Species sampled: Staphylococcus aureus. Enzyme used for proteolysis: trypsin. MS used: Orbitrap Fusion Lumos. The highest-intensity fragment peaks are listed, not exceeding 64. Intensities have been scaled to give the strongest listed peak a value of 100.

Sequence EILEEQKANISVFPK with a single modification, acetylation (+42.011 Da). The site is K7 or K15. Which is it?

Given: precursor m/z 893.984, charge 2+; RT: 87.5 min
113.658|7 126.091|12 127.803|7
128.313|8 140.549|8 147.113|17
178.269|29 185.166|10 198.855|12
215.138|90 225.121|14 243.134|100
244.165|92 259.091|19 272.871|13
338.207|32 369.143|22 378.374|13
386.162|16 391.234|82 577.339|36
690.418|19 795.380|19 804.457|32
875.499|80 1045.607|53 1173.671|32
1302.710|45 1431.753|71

With the modification at K7, the peptide reads EILEEQK(+42.01)ANISVFPK. Judged by y2 at 244.165, y3 at 391.234 and y8 at 875.499, the fit is to K7 and not to K15.

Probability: 0.90
Annotation:
126.091,imm(K(ac)-NH3)
147.113,y1
215.138,a2
225.121,b2-H2O
243.134,b2
244.165,y2
259.091,internal EE
338.207,b3-H2O
391.234,y3
577.339,y5
690.418,y6
804.457,y7
875.499,y8
1045.607,y9
1173.671,y10
1302.710,y11
1431.753,y12